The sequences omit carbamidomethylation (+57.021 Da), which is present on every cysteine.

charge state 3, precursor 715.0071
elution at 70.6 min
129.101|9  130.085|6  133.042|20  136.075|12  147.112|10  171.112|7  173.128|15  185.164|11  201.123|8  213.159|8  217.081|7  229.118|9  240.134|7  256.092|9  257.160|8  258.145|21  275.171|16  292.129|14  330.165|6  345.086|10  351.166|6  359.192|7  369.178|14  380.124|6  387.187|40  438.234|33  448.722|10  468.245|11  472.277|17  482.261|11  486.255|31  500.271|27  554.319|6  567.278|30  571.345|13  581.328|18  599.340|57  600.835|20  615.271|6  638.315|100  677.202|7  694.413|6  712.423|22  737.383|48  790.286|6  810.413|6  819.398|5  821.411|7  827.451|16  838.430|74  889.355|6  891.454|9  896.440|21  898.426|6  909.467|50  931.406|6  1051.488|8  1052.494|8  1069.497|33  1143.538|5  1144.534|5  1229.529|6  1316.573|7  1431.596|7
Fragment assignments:
ion	m/z
y1-H2O	129.101
y1-NH3	130.085
immonium C(cam)	133.042
immonium Y	136.075
y1	147.112
b2	171.112
int(TV-CO)	173.128
int(IV-CO)	185.164
int(TV)	201.123
int(IV)	213.159
int(SE)	217.081
int(ID)	229.118
b3-H2O	240.134
y2-H2O	257.160
b3	258.145
y2	275.171
int(YQ)	292.129
int(SEI)	330.165
a4	359.192
b4-H2O	369.178
b4	387.187
y3	438.234
a5	472.277
b5-H2O	482.261
b5	500.271
y4	567.278
a6	571.345
b6-H2O	581.328
b6	599.340
y10^2+	615.271
y5	638.315
b7-H2O	694.413
b7	712.423
y6	737.383
y7-NH3	821.411
b8	827.451
y7	838.430
y8-H2O	891.454
y8	909.467
y9-H2O	1051.488
y9-H2O M+1	1052.494
y9	1069.497
y10	1229.529
y12	1431.596
Putative peptide: IGSEIVIDSCCATVAEYQK, 99%
Chemical formula: C90H147N23O33S2 | Mass error: +1.0 ppm | Explained intensity: 82% | Bonds covered: 17 of 18 | Source protein: Protein RETICULATA, chloroplastic (KIW84_034296, A0A9D4Y2F9) | Order taken from the database: I1-G2

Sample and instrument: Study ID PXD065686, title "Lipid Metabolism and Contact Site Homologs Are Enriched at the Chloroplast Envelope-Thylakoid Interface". Derived from Lathyrus oleraceus. The sample: material: chloroplast membrane fraction; extract: sucrose gradient membrane fraction, in-gel tryptic digest. Proteolysis was carried out with trypsin. The instrument in this experiment was Orbitrap Eclipse.